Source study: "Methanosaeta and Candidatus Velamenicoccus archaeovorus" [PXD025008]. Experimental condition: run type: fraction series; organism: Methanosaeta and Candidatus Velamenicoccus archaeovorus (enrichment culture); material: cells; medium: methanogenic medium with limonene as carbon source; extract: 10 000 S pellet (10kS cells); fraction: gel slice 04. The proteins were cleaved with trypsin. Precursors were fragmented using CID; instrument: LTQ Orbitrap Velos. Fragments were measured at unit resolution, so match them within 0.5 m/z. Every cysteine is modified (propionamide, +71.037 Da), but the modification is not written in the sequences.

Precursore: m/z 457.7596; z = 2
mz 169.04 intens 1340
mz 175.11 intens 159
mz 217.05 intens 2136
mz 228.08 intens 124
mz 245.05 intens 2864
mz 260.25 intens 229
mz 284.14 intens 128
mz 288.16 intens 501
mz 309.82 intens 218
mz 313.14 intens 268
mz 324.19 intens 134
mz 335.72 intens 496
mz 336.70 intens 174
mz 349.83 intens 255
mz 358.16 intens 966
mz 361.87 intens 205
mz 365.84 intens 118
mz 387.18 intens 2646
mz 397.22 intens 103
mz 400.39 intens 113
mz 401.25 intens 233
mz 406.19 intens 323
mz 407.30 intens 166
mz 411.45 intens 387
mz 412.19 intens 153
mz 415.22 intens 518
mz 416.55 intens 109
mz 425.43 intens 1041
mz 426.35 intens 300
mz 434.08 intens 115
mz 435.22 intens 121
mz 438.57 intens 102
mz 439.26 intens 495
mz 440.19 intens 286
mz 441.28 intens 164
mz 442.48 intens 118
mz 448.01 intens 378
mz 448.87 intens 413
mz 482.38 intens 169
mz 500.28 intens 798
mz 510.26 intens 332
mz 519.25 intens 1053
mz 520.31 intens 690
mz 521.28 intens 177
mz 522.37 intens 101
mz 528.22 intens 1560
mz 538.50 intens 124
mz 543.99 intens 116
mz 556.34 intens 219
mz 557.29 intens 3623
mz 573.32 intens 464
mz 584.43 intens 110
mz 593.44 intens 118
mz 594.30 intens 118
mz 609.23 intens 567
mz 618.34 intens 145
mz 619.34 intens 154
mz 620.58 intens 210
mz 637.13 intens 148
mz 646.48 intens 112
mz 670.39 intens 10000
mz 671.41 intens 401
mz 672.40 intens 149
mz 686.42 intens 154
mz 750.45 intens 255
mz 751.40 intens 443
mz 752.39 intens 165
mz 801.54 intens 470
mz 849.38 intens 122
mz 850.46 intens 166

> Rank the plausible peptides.
IMLGLPDR (0.99)

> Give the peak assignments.
217.05: a2, 245.05: b2, 335.72: y6(2+), 358.16: b3, 387.18: y3, 401.25: y7(2+), 415.22: b4, 448.87: parent-H2O(2+), 510.26: b5-H2O, 528.22: b5, 557.29: y5, 670.39: y6, 671.41: y6 M+1, 801.54: y7

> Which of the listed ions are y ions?
y3, y5, y6 and y7.

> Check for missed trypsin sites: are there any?
None.

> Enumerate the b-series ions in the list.
b2, b3, b4 and b5.

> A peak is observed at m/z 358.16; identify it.
What appears at m/z 358.16 is b3, namely the first 3 residues (IML), charge 1+.